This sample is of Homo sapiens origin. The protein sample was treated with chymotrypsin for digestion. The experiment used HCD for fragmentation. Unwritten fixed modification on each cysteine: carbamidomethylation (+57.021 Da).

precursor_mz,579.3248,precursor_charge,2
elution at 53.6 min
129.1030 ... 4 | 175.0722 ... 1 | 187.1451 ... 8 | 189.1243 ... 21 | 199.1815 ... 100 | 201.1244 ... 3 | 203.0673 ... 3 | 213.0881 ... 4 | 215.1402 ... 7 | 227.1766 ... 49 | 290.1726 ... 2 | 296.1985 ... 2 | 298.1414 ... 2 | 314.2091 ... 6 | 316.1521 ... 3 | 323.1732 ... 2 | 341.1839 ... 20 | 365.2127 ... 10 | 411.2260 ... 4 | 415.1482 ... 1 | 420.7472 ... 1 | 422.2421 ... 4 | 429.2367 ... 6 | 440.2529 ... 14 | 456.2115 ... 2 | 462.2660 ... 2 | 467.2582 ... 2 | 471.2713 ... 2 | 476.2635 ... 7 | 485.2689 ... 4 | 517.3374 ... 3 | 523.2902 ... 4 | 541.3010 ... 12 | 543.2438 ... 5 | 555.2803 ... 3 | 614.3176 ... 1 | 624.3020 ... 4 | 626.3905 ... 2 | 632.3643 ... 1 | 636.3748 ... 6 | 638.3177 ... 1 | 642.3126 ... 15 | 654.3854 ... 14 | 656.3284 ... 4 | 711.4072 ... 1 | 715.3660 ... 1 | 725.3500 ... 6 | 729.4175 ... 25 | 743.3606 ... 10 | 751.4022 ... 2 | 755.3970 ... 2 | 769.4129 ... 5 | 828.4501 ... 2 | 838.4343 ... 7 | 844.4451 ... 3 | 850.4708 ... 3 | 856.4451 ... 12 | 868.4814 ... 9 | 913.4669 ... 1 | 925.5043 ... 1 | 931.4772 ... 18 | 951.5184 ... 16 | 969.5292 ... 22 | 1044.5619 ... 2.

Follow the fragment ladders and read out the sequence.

The neutral mass calculated from the precursor m/z 579.3248 and charge 2+ is 1156.635 Da.

In the y series, reading runs from the C-terminus and begins at water plus a proton (19.018):
y2 189.1243: +170.1065 = tentatively A + V, or G + L/I, order unknown
y3 290.1726: +101.0483 = T
y5 517.3374: +227.1648 = tentatively K + V, order unknown
y6 632.3643: +115.0269 = D
y7 729.4175: +97.0532 = P
y8 844.4451: +115.0276 = D
y9 931.4772: +87.0321 = S
y10 1044.5619: +113.0847 = L/I
Step from the last y ion to MH+: 113.08 = L/I

The b series is read from the N-terminus and starts from a proton (1.007):
b2 227.1766: +226.1693 = tentatively L/I + L/I
b3 314.2091: +87.0325 = S
b4 429.2367: +115.0276 = D
b(n) 769.4129: +340.1762 = residues left unassigned
b(n) 868.4814: +99.0685 = V
b(n) 969.5292: +101.0478 = T
(MH+ - H2O) less the final b ion: 170.10 = tentatively A + V, or G + L/I, order unknown

Joining the ladders at b 769.4129 and y 517.3374: 128.10 = K

So far the sequence reads LLSDPDKVT{170.1065}, with masses in place of the unread parts. Read L as L or I.

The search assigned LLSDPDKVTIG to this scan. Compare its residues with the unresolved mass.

170.1065 = IG (calculated 170.106)
Its calculated mass is 1156.634 Da, and the precursor gives 1156.635.

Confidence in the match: 99%
Explained peaks:
a2: 199.1815
b2: 227.1766
y7: 729.4175
b9: 969.5292
y2: 189.1243
internal PDK: 341.1839
y9: 931.4772
b9-18: 951.5184
internal PDKV: 440.2529
internal PDKVTI: 654.3854
internal PDKVT: 541.3010
y7(2+): 365.2127
b8: 868.4814
internal TI-28: 187.1451
internal TI: 215.1402
b9-18(2+): 476.2635
b4: 429.2367
b3: 314.2091
b7: 769.4129
b4-18: 411.2260
b9(2+): 485.2689
internal DP: 213.0881
y8: 844.4451
b8-18: 850.4708
internal LS: 201.1244
internal LSD: 316.1521
y5: 517.3374
internal SD: 203.0673
internal DPDK: 456.2115
y10: 1044.5619
y3: 290.1726
internal LSD-18: 298.1414
b7-18: 751.4022
b3-18: 296.1985
internal SDPD: 415.1482
y7-18: 711.4072
y9-18: 913.4669
y6: 632.3643
internal SD-28: 175.0722